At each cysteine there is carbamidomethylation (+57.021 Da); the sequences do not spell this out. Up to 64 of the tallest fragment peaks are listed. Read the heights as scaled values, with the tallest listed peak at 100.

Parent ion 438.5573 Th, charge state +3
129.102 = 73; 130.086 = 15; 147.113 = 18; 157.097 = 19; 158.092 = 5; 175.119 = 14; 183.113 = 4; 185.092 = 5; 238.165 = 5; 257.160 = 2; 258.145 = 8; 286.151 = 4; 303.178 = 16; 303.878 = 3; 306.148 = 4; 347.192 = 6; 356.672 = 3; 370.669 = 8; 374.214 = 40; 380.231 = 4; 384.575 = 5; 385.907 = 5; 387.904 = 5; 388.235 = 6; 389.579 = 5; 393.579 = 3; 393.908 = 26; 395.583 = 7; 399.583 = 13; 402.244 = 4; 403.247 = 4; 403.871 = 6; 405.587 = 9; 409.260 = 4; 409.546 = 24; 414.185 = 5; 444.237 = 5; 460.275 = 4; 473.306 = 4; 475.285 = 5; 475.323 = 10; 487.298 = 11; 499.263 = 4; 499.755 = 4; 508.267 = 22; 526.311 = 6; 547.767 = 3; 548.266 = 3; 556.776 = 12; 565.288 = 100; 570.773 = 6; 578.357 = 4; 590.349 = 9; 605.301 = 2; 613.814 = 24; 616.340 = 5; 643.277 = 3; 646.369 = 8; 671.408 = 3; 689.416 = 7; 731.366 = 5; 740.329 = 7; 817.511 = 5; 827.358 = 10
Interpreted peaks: 565.288 -> y10 2+; 374.214 -> y4; 409.546 -> y11 3+; 613.814 -> y11 2+; 508.267 -> y9 2+; 157.097 -> a2; 303.178 -> y3; 175.119 -> y1; 556.776 -> y10-NH3 2+; 487.298 -> y5; 827.358 -> b7; 740.329 -> PNQRDE internal; 616.340 -> y6; 158.092 -> y1-NH3; 731.366 -> y7; 444.237 -> y8 2+; 185.092 -> b2; 414.185 -> b7 2+; 286.151 -> y3-NH3; 499.755 -> y9-NH3 2+; 499.263 -> y9-H2O 2+; 605.301 -> y11-NH3 2+
Match: SPNQRDEIAGAR (almost certain)
Mods: none | Elemental formula: C52H88N20O20 | Monoisotopic mass: 1312.6484 Da | Intensity explained: 50% | Bond coverage: 10 of 11 | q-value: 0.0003 | Protein match: Catenin alpha-3 (CTNNA3, Q9UI47) | Location: 197-208 | Precursor neutral mass: 1312.650 Da | Stretches of unproven order: G10-A11

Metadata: The sample analysed here came from Homo sapiens. Sample details: material: right atrium biopsy; clinical group: mitral valve regurgitation; fraction: 7. Proteins were cut into peptides with trypsin. Note that the data were acquired on Q Exactive with HCD fragmentation.